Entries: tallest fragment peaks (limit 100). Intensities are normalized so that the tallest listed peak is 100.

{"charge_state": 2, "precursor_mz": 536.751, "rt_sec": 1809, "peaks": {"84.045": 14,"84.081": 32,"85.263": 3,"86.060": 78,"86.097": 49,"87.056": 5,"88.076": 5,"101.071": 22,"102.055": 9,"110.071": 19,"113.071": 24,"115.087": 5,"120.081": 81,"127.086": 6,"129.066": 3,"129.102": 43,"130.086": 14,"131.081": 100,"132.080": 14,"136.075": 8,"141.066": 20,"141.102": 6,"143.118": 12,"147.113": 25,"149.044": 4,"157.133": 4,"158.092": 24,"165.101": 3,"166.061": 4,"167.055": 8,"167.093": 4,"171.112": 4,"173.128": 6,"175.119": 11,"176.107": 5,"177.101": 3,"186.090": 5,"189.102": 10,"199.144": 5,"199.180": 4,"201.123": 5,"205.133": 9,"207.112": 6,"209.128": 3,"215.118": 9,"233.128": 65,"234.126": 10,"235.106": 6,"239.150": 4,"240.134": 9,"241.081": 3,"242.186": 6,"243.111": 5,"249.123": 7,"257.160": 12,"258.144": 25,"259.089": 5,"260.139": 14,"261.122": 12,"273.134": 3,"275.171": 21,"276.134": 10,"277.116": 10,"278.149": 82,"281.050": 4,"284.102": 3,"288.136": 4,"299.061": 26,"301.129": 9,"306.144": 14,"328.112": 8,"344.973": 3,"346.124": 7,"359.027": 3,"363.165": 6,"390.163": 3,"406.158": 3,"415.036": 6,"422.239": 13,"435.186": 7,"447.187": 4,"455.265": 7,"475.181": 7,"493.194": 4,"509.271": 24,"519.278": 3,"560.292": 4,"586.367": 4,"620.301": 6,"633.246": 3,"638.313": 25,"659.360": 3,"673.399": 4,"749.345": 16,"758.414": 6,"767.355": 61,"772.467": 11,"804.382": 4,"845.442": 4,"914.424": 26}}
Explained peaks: 147.113 y1 | 275.171 y2 | 422.239 y3 | 509.271 y4 | 638.313 y5 | 767.355 y6 | 914.424 y7 | 306.144 b2 | 435.186 b3 | 129.102 y1-H2O | 130.086 y1-NH3 | 257.160 y2-H2O | 258.144 y2-NH3 | 620.301 y5-H2O | 749.345 y6-H2O | 288.136 b2-H2O | 633.246 b5-H2O | 131.081 a1 | 278.149 a2 | 328.112 internal EES-H2O | 346.124 internal EES | 363.165 internal SFQ | 406.158 internal FEE | 493.194 internal FEES | 84.045 E-H2O immonium | 84.081 K-NH3 immonium | 101.071 Q immonium | 102.055 E immonium | 120.081 F immonium
Leading candidate: (cam)-TFEESFQK 85%; alternatively other 15%
Formula: C48H69N11O17 | Observed mass: 1071.487 Da | Stretches of unproven order: none

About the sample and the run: Runs compare knockout and wild-type samples across two acquisition batches. The later batch pairs liver and lung samples from individual knockout and wild-type animals; the earlier batch splits samples into H and L groups. The sample: material: liver. Protease: trypsin. Tandem mass spectra were obtained by HCD.